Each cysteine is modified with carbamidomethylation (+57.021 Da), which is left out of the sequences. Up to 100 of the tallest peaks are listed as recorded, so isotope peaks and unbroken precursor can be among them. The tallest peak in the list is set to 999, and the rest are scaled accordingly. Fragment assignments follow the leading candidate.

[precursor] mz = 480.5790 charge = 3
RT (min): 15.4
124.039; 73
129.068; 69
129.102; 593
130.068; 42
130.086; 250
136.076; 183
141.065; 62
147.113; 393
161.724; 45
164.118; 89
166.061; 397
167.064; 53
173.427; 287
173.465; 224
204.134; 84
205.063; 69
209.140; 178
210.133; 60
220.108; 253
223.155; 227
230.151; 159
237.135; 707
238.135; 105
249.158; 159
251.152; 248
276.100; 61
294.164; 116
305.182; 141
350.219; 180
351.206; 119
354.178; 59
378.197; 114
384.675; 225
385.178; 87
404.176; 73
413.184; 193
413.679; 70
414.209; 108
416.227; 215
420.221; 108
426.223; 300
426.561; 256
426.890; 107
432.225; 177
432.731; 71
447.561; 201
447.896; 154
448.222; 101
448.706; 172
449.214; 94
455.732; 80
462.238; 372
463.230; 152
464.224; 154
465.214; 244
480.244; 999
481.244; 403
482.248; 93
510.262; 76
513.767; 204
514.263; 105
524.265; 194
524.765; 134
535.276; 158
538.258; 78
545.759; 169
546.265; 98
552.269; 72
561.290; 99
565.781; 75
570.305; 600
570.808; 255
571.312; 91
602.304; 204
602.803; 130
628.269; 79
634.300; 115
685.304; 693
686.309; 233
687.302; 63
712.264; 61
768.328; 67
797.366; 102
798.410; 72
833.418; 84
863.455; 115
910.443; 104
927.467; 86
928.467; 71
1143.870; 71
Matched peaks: 237.135 b2, 570.305 y9-CH4SO++, 129.102 y1-H2O, 147.113 y1, 570.808 y9-CH4SO++ M+1, 130.086 y1-NH3, 602.304 y9++, 136.076 imm. Y, 350.219 b3, 209.140 a2, 432.225 y7-CH4SO++, 545.759 y8++, 230.151 y2-CH4SO, 464.224 y7++, 602.803 y9++ M+1, 863.455 y7-CH4SO, 546.265 y8++ M+1, 571.312 y9-CH4SO++ M+2
Potential peptides:
* VHLYHRPNEM[+15.9949]K | high, 90%
Modified residues: oxidation on M10 | Bond coverage: 4 of 10 | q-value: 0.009 | From protein: Putative alanine racemase (HMPREF0397_1525, D5RE90) | Position in protein: 321-331 | Order taken from the database: V1-H2, H5-M10

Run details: The analysed material came from Fusobacterium nucleatum subsp. nucleatum ATCC 23726. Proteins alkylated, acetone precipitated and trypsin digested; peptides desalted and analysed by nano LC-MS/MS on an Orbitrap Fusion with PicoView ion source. Digestion enzyme: trypsin. Fragmentation was carried out by HCD, with Orbitrap Fusion as the instrument.